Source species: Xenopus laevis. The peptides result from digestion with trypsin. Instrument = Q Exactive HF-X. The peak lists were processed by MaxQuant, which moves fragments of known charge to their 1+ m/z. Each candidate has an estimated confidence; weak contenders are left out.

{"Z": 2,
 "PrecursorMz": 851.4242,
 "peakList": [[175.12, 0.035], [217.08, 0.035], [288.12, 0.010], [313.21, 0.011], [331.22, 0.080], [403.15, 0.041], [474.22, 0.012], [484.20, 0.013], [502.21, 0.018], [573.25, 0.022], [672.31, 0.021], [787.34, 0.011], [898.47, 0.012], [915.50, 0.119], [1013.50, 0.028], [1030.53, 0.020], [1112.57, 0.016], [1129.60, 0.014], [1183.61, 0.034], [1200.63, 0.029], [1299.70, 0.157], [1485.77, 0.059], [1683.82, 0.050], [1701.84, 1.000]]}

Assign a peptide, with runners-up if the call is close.
SEADVAVDLINEDRR
Confidence in the match: 99%

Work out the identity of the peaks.
175.12: y1, 331.22: y2, 915.50: y7, 1030.53: y8, 1129.60: y9, 1200.63: y10, 1299.70: y11, 1485.77: y13, 217.08: b2, 288.12: b3, 403.15: b4, 502.21: b5, 573.25: b6, 787.34: b8, 313.21: y2-H2O, 898.47: y7-NH3, 1112.57: y9-NH3, 1183.61: y10-NH3, 484.20: b5-H2O, 474.22: a5, 1701.84: precursor

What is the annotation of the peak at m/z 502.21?
m/z 502.21 = b5; the first 5 residues (SEADV), charge 1+.